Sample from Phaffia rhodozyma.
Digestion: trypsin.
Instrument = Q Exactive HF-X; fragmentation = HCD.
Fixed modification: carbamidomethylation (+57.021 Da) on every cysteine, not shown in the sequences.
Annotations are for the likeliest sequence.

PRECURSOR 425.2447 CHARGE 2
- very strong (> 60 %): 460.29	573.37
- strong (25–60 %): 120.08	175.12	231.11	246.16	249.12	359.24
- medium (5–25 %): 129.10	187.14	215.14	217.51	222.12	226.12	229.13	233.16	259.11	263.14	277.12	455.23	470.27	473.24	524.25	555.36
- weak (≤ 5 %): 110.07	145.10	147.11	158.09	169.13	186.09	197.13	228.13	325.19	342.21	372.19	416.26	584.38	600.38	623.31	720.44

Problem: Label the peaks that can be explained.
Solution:
ion	m/z
y4	460.29
y5	573.37
a2	249.12
y3	359.24
y2	246.16
y1	175.12
immonium F	120.08
internal LT	215.14
internal LT-CO	187.14
y2-NH3	229.13
b2-H2O	259.11
b2	277.12
y5-H2O	555.36
b4-H2O	473.24
b3-H2O	372.19
y1-NH3	158.09
y3-NH3	342.21
y6	720.44
internal LT-H2O	197.13

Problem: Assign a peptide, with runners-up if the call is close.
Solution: EFLTIAR (99%)